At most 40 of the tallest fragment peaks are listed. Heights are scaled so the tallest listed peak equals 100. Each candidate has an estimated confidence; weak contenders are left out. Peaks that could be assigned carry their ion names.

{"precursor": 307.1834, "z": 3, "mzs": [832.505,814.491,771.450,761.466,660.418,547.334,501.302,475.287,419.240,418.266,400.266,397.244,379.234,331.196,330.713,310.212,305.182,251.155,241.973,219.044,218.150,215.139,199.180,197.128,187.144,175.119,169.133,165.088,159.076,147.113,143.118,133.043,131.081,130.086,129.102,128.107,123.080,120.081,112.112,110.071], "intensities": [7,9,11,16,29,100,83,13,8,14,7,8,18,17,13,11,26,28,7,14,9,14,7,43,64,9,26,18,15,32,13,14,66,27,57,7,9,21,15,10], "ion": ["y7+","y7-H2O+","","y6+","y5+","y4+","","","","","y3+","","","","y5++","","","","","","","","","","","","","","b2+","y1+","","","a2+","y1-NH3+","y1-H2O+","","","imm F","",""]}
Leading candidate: SATLFRPK
Confidence: almost certain, 99%
Modifications: none
Calculated mass: 918.5287 Da
Mass error: -0.4 ppm
Share of listed intensity explained: 44%
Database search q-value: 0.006
Measured neutral mass: 918.528 Da

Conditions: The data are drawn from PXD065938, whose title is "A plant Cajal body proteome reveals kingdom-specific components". The sample under study is from Nicotiana benthamiana. Sample conditions: material: leaf nuclear fractions and isolated Cajal bodies; extract: fluorescence-activated sorted nuclei and particles, crosslink reversed; method: label-free, Orbitrap Exploris 480, top20 HCD; pooled peak list. The enzyme used for digestion was trypsin. The peak lists were processed by MaxQuant, which moves fragments of known charge to their 1+ m/z.